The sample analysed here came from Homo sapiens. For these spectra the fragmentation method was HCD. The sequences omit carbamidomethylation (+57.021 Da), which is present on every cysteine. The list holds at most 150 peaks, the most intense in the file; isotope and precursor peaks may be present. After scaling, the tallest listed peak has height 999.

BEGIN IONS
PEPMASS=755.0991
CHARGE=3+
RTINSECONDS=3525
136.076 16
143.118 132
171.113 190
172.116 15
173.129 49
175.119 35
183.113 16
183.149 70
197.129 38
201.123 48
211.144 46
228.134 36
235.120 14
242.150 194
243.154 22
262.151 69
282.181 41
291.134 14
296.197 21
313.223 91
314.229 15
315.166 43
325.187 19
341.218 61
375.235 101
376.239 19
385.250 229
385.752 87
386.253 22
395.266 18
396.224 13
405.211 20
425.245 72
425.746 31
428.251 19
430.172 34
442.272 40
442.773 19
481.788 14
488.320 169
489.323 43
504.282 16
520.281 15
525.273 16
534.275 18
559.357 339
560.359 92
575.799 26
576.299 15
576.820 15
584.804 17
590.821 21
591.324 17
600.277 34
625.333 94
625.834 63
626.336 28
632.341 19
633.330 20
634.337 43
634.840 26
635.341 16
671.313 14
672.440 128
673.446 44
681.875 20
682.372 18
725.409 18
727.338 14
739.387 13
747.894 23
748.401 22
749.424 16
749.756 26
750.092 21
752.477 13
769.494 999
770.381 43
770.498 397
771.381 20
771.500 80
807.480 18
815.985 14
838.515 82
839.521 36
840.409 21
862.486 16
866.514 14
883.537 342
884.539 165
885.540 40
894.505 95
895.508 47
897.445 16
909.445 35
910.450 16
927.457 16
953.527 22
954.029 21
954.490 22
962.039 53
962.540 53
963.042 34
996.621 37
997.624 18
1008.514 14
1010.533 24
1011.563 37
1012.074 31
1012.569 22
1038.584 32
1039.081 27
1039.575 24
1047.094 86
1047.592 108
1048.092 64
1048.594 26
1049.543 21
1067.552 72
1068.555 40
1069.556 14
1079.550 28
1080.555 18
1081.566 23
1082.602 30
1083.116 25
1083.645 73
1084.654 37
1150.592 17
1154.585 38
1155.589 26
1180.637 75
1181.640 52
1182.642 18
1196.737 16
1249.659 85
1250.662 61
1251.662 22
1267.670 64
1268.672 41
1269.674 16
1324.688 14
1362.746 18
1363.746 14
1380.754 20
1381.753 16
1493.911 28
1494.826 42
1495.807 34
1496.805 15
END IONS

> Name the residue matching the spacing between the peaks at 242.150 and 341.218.
The observed gap, 99.068, agrees with the residue mass of valine (V), 99.068.

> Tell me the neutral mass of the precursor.
2262.275 Da, from (m/z − 1.00728) × 3.

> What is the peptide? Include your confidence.
VAAVYEHPSILSLNPLALISR
Estimated confidence: 99%
Alternatives: -

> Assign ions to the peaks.
769.49 -> y7; 770.50 -> y7 13C; 883.54 -> y8; 559.36 -> y5; 385.25 -> y7^2+; 242.15 -> b3; 171.11 -> b2; 488.32 -> y4; 884.54 -> y8 13C; 143.12 -> a2; 672.44 -> y6; 1047.59 -> y19^2+ 13C; 375.24 -> y3; 625.33 -> b12-H2O^2+; 560.36 -> y5 13C; 313.22 -> a4; 385.75 -> y7^2+ 13C; 1047.09 -> y19^2+; 1249.66 -> b12-H2O; 771.50 -> y7 13C2; 1180.64 -> b11; 1083.65 -> y10; 1067.55 -> b10; 183.15 -> PL-CO internal; 262.15 -> y2; 1267.67 -> b12; 1048.09 -> y19^2+ 13C2; 625.83 -> b12-H2O^2+ 13C; 341.22 -> b4; 1250.66 -> b12-H2O 13C; 962.54 -> y17^2+ 13C; 962.04 -> y17^2+; 1181.64 -> b11 13C; 173.13 -> SI-CO internal; 201.12 -> SI internal; 211.14 -> PL internal; 673.45 -> y6 13C; 315.17 -> SLN internal; 634.34 -> b12^2+; 489.32 -> y4 13C; 770.38 -> b7; 282.18 -> PLA internal; 1268.67 -> b12 13C; 885.54 -> y8 13C2; 1068.56 -> b10 13C; 442.27 -> y8^2+; 996.62 -> y9; 1084.65 -> y10 13C; 228.13 -> LN internal; 175.12 -> y1; 963.04 -> y17^2+ 13C2; 430.17 -> YEH internal; 1038.58 -> y19-NH3^2+; 1082.60 -> y20^2+; 626.34 -> b12-H2O^2+ 13C2; 1493.91 -> y14; 1039.08 -> y19-NH3^2+ 13C; 634.84 -> b12^2+ 13C; 749.76 -> precursor-NH3^3+ 13C; 1048.59 -> y19^2+ 13C3; 1039.58 -> y19-NH3^2+ 13C2; 747.89 -> b14^2+; 386.25 -> y7^2+ 13C2; 748.40 -> b14^2+ 13C; 1251.66 -> b12-H2O 13C2; 243.15 -> b3 13C; 953.53 -> y17-NH3^2+; 954.03 -> y17-NH3^2+ 13C; 1049.54 -> b10-H2O; 590.82 -> b11^2+; 750.09 -> precursor-NH3^3+ 13C2; 633.33 -> b6; 405.21 -> AAVY internal; 1380.75 -> b13; 681.88 -> b13-H2O^2+; 771.38 -> b7 13C; 376.24 -> y3 13C; 442.77 -> y8^2+ 13C; 428.25 -> LSLN internal; 325.19 -> LNP internal; 997.62 -> y9 13C; 1182.64 -> b11 13C2; 534.28 -> b10^2+; 807.48 -> y15-NH3^2+; 395.27 -> PLAL internal; 1362.75 -> b13-H2O; 682.37 -> b13-H2O^2+ 13C; 591.32 -> b11^2+ 13C; 525.27 -> b10-H2O^2+; 1196.74 -> y11; 1269.67 -> b12 13C2; 504.28 -> b5; 1381.75 -> b13 13C; 749.42 -> precursor-NH3^3+; 183.11 -> SI-H2O internal; 635.34 -> b12^2+ 13C2; 136.08 -> immonium Y; 172.12 -> b2 13C; 314.23 -> a4 13C; 815.99 -> y15^2+; 1363.75 -> b13-H2O 13C; 235.12 -> HP internal; 866.51 -> y8-NH3; 1069.56 -> b10 13C2; 739.39 -> b14-NH3^2+; 396.22 -> NPLA internal

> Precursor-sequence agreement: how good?
Theoretical m/z = 755.0985, thus error = +0.8 ppm.